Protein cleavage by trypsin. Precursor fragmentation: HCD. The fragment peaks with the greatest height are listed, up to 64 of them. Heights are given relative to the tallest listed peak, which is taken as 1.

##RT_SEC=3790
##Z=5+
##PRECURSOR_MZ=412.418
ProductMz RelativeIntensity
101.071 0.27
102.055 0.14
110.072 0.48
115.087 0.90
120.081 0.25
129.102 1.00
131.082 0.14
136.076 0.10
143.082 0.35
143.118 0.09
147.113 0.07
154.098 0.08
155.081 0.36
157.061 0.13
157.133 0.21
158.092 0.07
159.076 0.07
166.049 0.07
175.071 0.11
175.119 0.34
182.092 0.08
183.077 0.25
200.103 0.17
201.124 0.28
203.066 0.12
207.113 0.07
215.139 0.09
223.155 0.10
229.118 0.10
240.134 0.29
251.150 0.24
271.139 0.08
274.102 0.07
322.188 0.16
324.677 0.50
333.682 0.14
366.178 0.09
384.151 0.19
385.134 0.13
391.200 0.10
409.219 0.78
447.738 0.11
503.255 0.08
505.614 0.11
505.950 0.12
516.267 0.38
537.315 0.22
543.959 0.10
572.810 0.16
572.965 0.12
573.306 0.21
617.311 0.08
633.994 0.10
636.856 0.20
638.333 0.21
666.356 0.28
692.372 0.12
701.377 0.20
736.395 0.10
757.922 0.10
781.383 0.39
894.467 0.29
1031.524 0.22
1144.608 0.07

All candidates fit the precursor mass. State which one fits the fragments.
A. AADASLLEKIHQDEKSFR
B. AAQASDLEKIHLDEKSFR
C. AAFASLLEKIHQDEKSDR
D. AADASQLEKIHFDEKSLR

B, namely AAQASDLEKIHLDEKSFR.

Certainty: high, 99%
Labelled peaks:
* 175.119 = y1
* 322.188 = y2
* 409.219 = y3
* 537.315 = y4
* 666.356 = y5
* 333.682 = y5^2
* 781.383 = y6
* 391.200 = y6^2
* 894.467 = y7
* 447.738 = y7^2
* 1031.524 = y8
* 516.267 = y8^2
* 1144.608 = y9
* 572.810 = y9^2
* 636.856 = y10^2
* 701.377 = y11^2
* 757.922 = y12^2
* 505.614 = y12^3
* 543.959 = y13^3
* 572.965 = y14^3
* 143.082 = b2
* 271.139 = b3
* 158.092 = y1-NH3
* 324.677 = y5-H2O^2
* 692.372 = y11-H2O^2
* 115.087 = a2
* 131.082 = AS-CO internal
* 159.076 = AS internal
* 175.071 = SD-CO internal
* 200.103 = AQ internal
* 201.124 = DL-CO internal
* 203.066 = SD internal
* 223.155 = IH-CO internal
* 229.118 = DL internal
* 251.150 = IH internal
* 274.102 = ASD internal
* 366.178 = HLD internal
* 101.071 = Imm-Q
* 102.055 = Imm-E
* 110.072 = Imm-H
* 120.081 = Imm-F
* 505.950 = y12^3 M+1